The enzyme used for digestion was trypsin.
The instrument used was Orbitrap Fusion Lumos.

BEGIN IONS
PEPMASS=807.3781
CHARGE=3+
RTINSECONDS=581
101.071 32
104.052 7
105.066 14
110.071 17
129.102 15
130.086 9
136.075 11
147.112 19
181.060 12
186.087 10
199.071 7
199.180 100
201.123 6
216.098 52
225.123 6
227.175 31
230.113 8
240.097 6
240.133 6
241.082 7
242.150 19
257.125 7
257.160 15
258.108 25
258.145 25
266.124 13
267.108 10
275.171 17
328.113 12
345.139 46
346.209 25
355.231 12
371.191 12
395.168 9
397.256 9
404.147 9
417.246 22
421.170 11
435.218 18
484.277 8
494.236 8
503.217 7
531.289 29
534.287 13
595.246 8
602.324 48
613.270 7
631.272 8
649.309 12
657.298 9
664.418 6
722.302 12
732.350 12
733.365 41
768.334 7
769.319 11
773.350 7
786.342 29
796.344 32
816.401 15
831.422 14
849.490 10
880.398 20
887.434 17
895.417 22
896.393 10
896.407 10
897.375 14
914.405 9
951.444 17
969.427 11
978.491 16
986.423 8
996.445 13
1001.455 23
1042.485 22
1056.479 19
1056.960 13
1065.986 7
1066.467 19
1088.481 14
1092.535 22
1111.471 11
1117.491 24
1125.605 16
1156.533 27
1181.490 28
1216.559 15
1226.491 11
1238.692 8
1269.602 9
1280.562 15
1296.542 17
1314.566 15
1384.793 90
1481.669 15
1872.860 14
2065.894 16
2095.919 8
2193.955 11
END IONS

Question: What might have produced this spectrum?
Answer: ILQEYVEHQVDDAM(+15.99)MANAAQK (0.98)

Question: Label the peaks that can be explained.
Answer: 101.071 -> Q immonium, 104.052 -> M immonium, 110.071 -> H immonium, 129.102 -> y1-H2O, 130.086 -> y1-NH3, 136.075 -> Y immonium, 147.112 -> y1, 199.180 -> a2, 227.175 -> b2, 257.125 -> internal ANA, 257.160 -> y2-H2O, 258.145 -> y2-NH3, 275.171 -> y2, 346.209 -> y3, 355.231 -> b3, 371.191 -> internal LQE, 395.168 -> internal EHQ, 417.246 -> y4, 421.170 -> internal QEY, 484.277 -> b4, 494.236 -> internal VEHQ, 531.289 -> y5, 602.324 -> y6, 733.365 -> y7, 773.350 -> y14 2+, 816.401 -> y8-CH4SO, 880.398 -> y8, 887.434 -> y9-CH4SO, 951.444 -> y9, 1066.467 -> y10, 1088.481 -> y19-H2O 2+, 1117.491 -> y11-CH4SO, 1181.490 -> y11, 1216.559 -> y12-CH4SO, 1280.562 -> y12, 1872.860 -> y17-CH4SO, 2065.894 -> y18, 2193.955 -> y19

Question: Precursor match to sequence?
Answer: Taking 807.3789 as the calculated m/z, the error equals -1.0 ppm.

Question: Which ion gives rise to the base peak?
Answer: mz=199.180; ion=a2; description=the first 2 residues (IL), charge 1+, minus CO